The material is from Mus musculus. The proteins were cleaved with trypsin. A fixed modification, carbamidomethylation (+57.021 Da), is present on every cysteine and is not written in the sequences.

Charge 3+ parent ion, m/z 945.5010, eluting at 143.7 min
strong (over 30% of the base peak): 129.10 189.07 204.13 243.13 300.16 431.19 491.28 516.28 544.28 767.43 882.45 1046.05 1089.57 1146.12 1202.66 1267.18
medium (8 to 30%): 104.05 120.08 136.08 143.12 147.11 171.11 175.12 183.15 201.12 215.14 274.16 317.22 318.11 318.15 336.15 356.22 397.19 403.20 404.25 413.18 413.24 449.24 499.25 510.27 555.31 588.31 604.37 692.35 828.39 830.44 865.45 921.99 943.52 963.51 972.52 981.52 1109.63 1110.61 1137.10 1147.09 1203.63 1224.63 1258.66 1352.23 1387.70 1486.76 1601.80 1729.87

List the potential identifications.
MGIEILSFTIKDVYDKVDYLSSLGK
Confidence: near certain
Alternatives: -

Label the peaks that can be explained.
y19^2 (1089.57), y20^2 (1146.12), b4 (431.19), b2 (189.07), y21^2 (1202.66), y1-18 (129.10), y8 (882.45), y22^2 (1267.18), b5 (544.28), int. GIE (300.16), a5 (516.28), int. IE (243.13), y5 (491.28), y2 (204.13), y18^2 (1046.05), y7 (767.43), y12 (1387.70), imm(F) (120.08), y14 (1601.80), y9 (981.52), imm(Y) (136.08), y10 (1109.63), imm(M) (104.05), y11 (1224.63), y17^2 (972.52), int. TI (215.14), int. GIEI (413.24), a4 (403.20), int. GI (171.11), y15^2 (865.45), y6 (604.37), int. GI-28 (143.12), y3 (317.22), y15 (1729.87), y4 (404.25), y24^2 (1352.23), a3 (274.16), y16^2 (921.99), y20-18^2 (1137.10), y1 (147.11), b4-18 (413.18), y9-18 (963.51), int. IEI (356.22), y13 (1486.76), int. SFT (336.15), y22-17^2 (1258.66), int. SFT-18 (318.15), y10^2 (555.31), int. LS (201.12), int. LSFT (449.24)

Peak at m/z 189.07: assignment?
m/z 189.07 corresponds to b2, i.e. the first 2 residues (MG), charge 1+.

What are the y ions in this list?
y1, y2, y3, y4, y5, y6, y7, y8, y9, y10, y11, y12, y13, y14, y15, y16, y17, y18, y19, y20, y21, y22 and y24.

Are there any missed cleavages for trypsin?
Uncut after K11 and K16; total 2.

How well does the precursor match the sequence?
Compared with the calculated m/z (945.5014), the error amounts to -0.4 ppm.